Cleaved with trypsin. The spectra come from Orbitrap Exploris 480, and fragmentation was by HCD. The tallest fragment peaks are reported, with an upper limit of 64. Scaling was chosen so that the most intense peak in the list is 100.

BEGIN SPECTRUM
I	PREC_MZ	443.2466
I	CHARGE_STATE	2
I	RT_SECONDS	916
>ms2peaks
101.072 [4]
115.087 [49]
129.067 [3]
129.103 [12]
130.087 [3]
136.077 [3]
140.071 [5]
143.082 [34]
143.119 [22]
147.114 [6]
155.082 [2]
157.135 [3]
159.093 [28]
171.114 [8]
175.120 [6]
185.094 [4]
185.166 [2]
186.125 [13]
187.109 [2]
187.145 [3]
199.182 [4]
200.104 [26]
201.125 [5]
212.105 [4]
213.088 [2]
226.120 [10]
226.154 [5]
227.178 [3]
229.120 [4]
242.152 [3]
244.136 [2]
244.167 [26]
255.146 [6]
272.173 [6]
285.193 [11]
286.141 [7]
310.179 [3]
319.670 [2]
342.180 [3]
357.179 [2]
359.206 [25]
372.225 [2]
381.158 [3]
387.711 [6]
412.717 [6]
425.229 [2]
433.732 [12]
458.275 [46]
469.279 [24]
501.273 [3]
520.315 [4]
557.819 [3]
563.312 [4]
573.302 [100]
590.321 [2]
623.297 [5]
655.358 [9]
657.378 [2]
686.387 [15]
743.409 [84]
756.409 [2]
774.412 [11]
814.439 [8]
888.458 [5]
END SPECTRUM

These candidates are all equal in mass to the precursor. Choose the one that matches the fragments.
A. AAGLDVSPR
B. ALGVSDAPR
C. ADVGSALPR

Option A. b and y ion matches: 10 for A, 4 for B and 4 for C.

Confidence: confident
Labelled peaks: 101.072 is internal-AG-CO, 115.087 is a(2), 129.067 is internal-AG, 143.082 is b(2), 143.119 is internal-GL-CO, 171.114 is internal-GL, 175.120 is y(1), 185.094 is internal-SP, 187.109 is internal-VS, 200.104 is b(3), 201.125 is internal-LD-CO, 229.120 is internal-LD, 242.152 is internal-AGL, 255.146 is y(2)-NH3, 272.173 is y(2), 286.141 is internal-GLD, 342.180 is y(3)-NH3, 357.179 is internal-AGLD, 359.206 is y(3), 458.275 is y(4), 573.302 is y(5), 686.387 is y(6), 743.409 is y(7), 814.439 is y(8)
Looks chimeric with: QTWPQPK/2 at m/z 442.74, with 147.114 is y(1), 244.167 is y(2), 372.225 is y(3), 469.279 is y(4), 655.358 is y(5), 756.409 is y(6)